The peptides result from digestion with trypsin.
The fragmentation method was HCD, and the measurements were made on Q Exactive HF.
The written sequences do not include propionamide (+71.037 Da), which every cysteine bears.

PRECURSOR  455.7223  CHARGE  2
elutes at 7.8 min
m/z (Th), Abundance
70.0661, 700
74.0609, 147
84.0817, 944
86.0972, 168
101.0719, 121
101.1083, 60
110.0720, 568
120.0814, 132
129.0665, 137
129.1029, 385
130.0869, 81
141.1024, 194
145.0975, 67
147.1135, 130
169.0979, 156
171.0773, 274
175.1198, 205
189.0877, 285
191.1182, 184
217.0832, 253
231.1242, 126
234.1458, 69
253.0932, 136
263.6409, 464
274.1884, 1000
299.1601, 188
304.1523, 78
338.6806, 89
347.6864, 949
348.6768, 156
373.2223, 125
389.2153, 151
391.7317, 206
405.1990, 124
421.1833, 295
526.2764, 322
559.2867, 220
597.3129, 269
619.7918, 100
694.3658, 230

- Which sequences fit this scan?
  1. TDPAHDVR	almost certain

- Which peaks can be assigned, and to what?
  70.0661	imm. P
74.0609	a1
110.0720	imm. H
141.1024	int PA-28
169.0979	int PA
175.1198	y1
189.0877	a2
217.0832	b2
253.0932	int HD
263.6409	y4^2+
274.1884	y2
299.1601	y5^2+
338.6806	y6-18^2+
347.6864	y6^2+
389.2153	y3
405.1990	y7^2+
421.1833	int DPAH
526.2764	y4
597.3129	y5
694.3658	y6

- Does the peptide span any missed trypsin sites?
  None.